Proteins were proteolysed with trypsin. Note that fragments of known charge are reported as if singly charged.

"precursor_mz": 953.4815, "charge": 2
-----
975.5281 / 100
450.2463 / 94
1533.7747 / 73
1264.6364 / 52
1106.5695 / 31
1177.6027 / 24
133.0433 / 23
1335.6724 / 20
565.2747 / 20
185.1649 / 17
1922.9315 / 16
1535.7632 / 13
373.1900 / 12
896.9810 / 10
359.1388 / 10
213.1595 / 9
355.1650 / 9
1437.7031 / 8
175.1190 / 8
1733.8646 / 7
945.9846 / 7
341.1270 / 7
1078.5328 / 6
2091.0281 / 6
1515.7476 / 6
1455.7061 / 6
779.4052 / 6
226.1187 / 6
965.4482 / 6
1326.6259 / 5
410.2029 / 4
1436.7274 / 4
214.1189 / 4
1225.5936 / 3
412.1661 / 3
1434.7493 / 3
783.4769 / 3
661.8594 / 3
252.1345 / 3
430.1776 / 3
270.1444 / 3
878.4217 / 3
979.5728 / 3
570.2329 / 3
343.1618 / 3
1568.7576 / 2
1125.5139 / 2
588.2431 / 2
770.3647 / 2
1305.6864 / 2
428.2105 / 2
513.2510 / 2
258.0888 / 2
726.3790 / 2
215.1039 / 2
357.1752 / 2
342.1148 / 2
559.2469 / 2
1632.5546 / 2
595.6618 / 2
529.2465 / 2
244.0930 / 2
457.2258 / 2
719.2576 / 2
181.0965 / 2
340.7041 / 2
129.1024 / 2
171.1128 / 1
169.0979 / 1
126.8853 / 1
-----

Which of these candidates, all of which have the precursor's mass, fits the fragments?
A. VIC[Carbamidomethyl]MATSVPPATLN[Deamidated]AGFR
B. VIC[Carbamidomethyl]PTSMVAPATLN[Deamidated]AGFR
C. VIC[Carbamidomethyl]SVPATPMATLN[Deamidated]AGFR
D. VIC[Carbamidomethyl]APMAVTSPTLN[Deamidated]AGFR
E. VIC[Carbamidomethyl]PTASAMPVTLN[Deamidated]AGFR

VIC[Carbamidomethyl]PTASAMPVTLN[Deamidated]AGFR, listed as E.

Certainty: 0.99
Matched peaks:
mz,ion
975.5281,y9
450.2463,y4
1533.7747,y15
1264.6364,y12
1106.5695,y10
1177.6027,y11
133.0433,C(cam) immonium
1335.6724,y13
565.2747,y5
185.1649,a2
373.1900,b3
359.1388,int C[Carbamidomethyl]PT
213.1595,b2
175.1190,y1
341.1270,int C[Carbamidomethyl]PT-H2O
779.4052,y7
1436.7274,y14
252.1345,int PTA-H2O
430.1776,int C[Carbamidomethyl]PTA
270.1444,int PTA
258.0888,int C[Carbamidomethyl]P
357.1752,int PTAS
244.0930,int N[Deamidated]AG